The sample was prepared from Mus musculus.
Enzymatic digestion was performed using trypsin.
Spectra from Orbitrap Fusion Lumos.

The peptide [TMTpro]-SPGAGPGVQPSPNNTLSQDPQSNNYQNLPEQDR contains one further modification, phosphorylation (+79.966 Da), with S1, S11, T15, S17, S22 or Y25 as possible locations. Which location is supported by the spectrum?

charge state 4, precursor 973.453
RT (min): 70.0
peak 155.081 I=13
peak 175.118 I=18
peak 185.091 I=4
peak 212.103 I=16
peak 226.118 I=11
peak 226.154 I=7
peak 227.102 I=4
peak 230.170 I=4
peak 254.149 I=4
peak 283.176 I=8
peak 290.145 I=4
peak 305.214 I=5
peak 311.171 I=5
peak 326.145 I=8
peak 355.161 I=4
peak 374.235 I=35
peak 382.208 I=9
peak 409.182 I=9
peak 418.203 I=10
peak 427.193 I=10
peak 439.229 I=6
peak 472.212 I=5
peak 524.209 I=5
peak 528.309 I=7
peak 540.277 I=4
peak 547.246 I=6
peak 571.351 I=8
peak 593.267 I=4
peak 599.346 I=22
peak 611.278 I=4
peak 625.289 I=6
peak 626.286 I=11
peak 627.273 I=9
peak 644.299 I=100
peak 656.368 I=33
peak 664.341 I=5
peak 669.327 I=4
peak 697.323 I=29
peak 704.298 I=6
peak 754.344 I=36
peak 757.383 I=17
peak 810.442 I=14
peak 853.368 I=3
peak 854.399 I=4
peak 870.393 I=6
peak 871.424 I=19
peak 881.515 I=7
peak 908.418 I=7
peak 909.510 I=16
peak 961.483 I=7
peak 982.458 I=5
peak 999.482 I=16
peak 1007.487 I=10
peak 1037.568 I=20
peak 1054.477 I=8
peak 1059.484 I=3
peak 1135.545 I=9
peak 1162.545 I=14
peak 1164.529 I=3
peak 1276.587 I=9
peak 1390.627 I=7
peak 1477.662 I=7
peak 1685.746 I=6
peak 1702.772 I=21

b4 at 697.323, b5 at 754.344 and b8 at 1007.487 can be matched with the modification on S1, but not with it on S11. The modification must be on S1, not on T15, to fit b4 at 697.323, b5 at 754.344 and b8 at 1007.487. Putting the modification on S1 matches b4 at 697.323, b5 at 754.344 and b8 at 1007.487; putting it on S17 does not. The peptide is [TMTpro]-S[Phospho]PGAGPGVQPSPNNTLSQDPQSNNYQNLPEQDR; the site is S1.

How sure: confident, 99%
Labelled peaks: 175.118 = y1, 290.145 = y2, 418.203 = y3, 547.246 = y4, 644.299 = y5, 757.383 = y6, 871.424 = y7, 999.482 = y8, 1162.545 = y9, 1276.587 = y10, 1390.627 = y11, 1477.662 = y12, 1702.772 = y14, 472.212 = b1, 626.286 = b3, 697.323 = b4, 754.344 = b5, 908.418 = b7, 1007.487 = b8, 1135.545 = b9, 627.273 = y5-NH3, 854.399 = y7-NH3, 982.458 = y8-NH3, 1685.746 = y14-NH3, 528.309 = b3-H3PO4, 599.346 = b4-H3PO4, 656.368 = b5-H3PO4, 810.442 = b7-H3PO4, 909.510 = b8-H3PO4, 1037.568 = b9-H3PO4, 669.327 = a4, 155.081 = internal PG, 185.091 = internal PS, 212.103 = internal PN, 226.118 = internal QP, 227.102 = internal PE, 254.149 = internal PGV, 311.171 = internal GPGV, 326.145 = internal PNN, 355.161 = internal PEQ, 382.208 = internal PGVQ, 427.193 = internal PNNT, 540.277 = internal PNNTL, 611.278 = internal PSPNNT, 704.298 = internal PQSNNY, 305.214 = intact tag